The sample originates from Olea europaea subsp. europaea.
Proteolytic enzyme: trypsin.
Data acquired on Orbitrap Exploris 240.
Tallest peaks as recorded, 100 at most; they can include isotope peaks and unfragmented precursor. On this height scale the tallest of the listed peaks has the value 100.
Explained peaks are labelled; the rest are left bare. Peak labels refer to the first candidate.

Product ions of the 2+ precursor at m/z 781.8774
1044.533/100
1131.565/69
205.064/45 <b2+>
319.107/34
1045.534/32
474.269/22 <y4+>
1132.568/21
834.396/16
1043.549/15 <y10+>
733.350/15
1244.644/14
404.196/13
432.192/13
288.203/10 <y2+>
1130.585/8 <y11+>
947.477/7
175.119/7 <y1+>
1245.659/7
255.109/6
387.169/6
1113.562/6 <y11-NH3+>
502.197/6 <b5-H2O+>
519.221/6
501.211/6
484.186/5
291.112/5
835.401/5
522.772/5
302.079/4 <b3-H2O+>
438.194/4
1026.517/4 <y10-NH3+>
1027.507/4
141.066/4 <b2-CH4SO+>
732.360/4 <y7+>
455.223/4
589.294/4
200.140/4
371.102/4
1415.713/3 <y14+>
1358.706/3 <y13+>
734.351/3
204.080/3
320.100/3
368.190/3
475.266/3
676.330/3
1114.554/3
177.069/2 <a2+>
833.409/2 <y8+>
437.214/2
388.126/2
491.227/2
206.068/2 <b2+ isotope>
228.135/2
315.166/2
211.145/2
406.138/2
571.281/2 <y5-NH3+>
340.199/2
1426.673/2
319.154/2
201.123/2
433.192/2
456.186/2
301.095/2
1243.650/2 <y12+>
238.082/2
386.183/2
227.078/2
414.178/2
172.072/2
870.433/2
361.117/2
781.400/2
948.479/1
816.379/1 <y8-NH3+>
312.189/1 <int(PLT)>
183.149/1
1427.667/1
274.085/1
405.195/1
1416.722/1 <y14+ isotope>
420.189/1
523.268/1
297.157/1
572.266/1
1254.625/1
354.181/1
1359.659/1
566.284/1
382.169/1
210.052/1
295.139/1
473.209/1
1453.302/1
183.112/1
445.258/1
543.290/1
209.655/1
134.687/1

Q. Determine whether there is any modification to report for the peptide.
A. Yes, the peptide carries oxidation on M1.

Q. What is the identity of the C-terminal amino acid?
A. Arginine, written R.

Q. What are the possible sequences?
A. M(+15.99)GDISPLTGSNGEIR, 99%

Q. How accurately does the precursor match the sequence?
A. The deviation from the calculated m/z of 781.8776 is -0.2 ppm.